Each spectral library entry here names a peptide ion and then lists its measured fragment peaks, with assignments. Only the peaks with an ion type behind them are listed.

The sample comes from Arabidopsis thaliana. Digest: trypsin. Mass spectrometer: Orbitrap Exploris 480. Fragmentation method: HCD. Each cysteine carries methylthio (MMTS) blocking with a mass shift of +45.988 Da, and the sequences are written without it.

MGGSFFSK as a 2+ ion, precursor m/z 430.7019
	120.081;283 [Imm-F]
	129.103;189 [y1-18]
	130.087;55 [y1-17]
	147.113;205 [y1]
	161.075;71 [a2]
	189.070;119 [b2]
	202.083;55 [int GGS]
	216.135;57 [y2-18]
	234.146;319 [y2]
	235.109;41 [int SF]
	274.119;48 [int GSF-18]
	292.131;50 [int GSF]
	349.152;76 [int GGSF]
	381.215;218 [y3]
	528.284;71 [y4]
	615.316;41 [y5]
	672.339;152 [y6]
	711.352;69 [y7-18]
	729.359;999 [y7]
Assignment confidence: 99%

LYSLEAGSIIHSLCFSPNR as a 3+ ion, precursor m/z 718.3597
	120.081;165 [Imm-F]
	136.076;999 [Imm-Y]
	173.129;198 [int SL-28]
	201.124;137 [int SL]
	243.135;86 [int LE]
	249.160;671 [a2]
	277.155;299 [b2]
	346.177;164 [b3-18]
	364.187;120 [b3]
	386.215;71 [y3]
	553.748;156 [y9^2]
	601.289;69 [y10-18^2]
	738.861;80 [y13^2]
	769.313;174 [y6]
	774.379;148 [y14^2]
	774.879;160 [y14^2 isotope]
	830.393;88 [y15-17^2]
	838.902;128 [y15^2]
	882.396;134 [y7]
	929.951;84 [y17-18^2]
	938.958;212 [y17^2]
	969.428;483 [y8]
	1088.472;71 [y9-18]
	1106.492;424 [y9]
	1219.576;232 [y10]
	1476.721;81 [y13]
Assignment confidence: 90%

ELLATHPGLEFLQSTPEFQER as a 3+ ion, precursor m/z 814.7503
	120.081;393 [Imm-F]
	175.119;182 [y1]
	198.088;61 [int QS-18]
	215.139;222 [a2]
	216.099;69 [int QS]
	227.103;81 [int PE]
	242.151;94 [int LQ]
	243.135;196 [b2]
	403.197;221 [y6^2]
	579.289;162 [y4]
	665.362;79 [b6]
	805.386;999 [y6]
	906.430;179 [y7]
	914.512;59 [b9-18]
	993.466;529 [y8]
	1043.547;195 [b10-18]
	1061.573;184 [b10]
	1104.500;69 [y9-17]
	1121.522;236 [y9]
	1190.627;119 [b11-18]
	1208.633;349 [b11]
	1321.723;159 [b12]
Assignment confidence: 99%

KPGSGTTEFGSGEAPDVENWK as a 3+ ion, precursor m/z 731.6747
	120.081;279 [Imm-F]
	129.103;258 [y1-18]
	187.072;131 [int GE]
	201.087;60 [int EA]
	213.088;72 [int PD]
	258.110;101 [int GEA]
	274.104;59 [int SGE]
	333.194;71 [y2]
	444.218;544 [y7^2]
	447.236;131 [y3]
	555.245;64 [int PDVEN]
	576.280;153 [y4]
	618.277;57 [b13^2]
	675.349;181 [y5]
	741.321;82 [int PDVENW]
	758.373;229 [b8]
	790.376;143 [y6]
	887.428;999 [y7]
	905.440;111 [b9]
	958.466;232 [y8]
	962.465;89 [b10]
	1049.489;83 [b11]
	1088.503;66 [b12-18]
	1106.514;131 [b12]
	1144.529;51 [y10]
	1235.558;100 [b13]
	1288.586;68 [y12]
	1306.596;75 [b14]
Assignment confidence: 99%

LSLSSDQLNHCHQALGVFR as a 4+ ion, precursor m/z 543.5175
	120.081;107 [Imm-F]
	173.129;999 [a2]
	175.120;110 [y1]
	183.113;98 [b2-18]
	201.124;463 [b2]
	478.277;211 [y4]
	591.364;175 [y5]
	607.290;165 [y10^2]
	619.957;125 [y16^3]
	662.401;197 [y6]
	664.315;105 [y11^2]
	720.856;150 [y12^2]
	776.373;170 [y13-17^2]
	790.459;129 [y7]
	842.398;128 [y14^2]
	885.912;155 [y15^2]
	920.924;117 [y16-17^2]
	927.522;122 [y8]
	929.430;345 [y16^2]
	1076.519;105 [y9]
Assignment confidence: 99%